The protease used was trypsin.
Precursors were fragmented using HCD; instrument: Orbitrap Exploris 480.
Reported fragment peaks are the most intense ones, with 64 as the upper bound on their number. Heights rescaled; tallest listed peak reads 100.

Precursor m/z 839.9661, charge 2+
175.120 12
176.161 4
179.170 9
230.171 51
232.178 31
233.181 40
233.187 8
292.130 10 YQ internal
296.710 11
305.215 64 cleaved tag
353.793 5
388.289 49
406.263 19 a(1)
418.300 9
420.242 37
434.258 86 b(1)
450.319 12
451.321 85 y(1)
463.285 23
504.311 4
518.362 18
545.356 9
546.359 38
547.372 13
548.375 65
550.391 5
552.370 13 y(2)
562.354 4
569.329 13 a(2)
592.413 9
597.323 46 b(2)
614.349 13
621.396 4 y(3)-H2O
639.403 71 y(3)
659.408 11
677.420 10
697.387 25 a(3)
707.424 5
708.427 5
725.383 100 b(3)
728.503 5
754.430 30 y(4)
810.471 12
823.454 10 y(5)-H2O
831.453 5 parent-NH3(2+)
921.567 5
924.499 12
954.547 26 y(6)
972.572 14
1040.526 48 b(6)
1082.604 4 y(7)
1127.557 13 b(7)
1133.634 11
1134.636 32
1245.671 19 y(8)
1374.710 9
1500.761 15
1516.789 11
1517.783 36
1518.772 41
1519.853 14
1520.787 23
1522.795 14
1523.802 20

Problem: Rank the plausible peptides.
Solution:
* (tmtpro)-EYQLSDSTK(tmtpro) (99%)

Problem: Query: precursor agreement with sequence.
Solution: The theoretical value, m/z 839.9608, yields a relative error of +6.3 ppm.